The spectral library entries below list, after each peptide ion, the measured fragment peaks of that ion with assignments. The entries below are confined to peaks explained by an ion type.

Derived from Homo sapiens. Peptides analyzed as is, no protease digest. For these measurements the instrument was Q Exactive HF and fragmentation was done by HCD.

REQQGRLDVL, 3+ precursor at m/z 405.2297
84.045	3	immonium E-H2O
86.097	41	immonium L/I
102.056	2	immonium E
132.102	28	y1
286.152	1	b2
378.200	3	b6^2+
414.211	1	b3
483.743	9	b8-NH3^2+
492.256	100	b8^2+
541.791	5	b9^2+
Probability correct: 99%

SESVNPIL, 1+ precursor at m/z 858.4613
70.066	15	immonium P
72.082	8	immonium V
86.097	30	immonium L/I
189.088	6	a2
217.083	23	b2
245.187	13	y2
301.152	24	int. SVN
304.115	29	b3
325.188	37	int. NPI
342.240	100	y3
375.189	7	a4
385.174	28	b4-H2O
403.185	6	b4
438.273	8	y4-H2O
456.284	31	y4
499.217	12	b5-H2O
500.201	15	b5-NH3
517.228	12	b5
597.249	6	b6-NH3
Probability correct: 99%

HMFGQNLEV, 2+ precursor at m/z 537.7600
84.045	18	immonium E-H2O
86.097	100	immonium L/I
87.056	13	immonium N
101.072	7	immonium Q
102.056	20	immonium E
110.072	13	immonium H
118.087	19	y1
120.081	8	immonium F
200.140	4	int. NL-CO
215.140	8	int. LE-CO
228.135	3	int. NL
229.119	27	y2-H2O
243.135	13	int. LE
247.130	4	y2
269.108	10	b2
301.133	2	b5^2+
358.155	5	b6^2+
398.167	5	b3-H2O
416.177	6	b3
473.198	8	b4
601.256	14	b5
687.305	3	a6
715.301	31	b6
800.390	3	a7
828.383	7	b7
Probability correct: 99%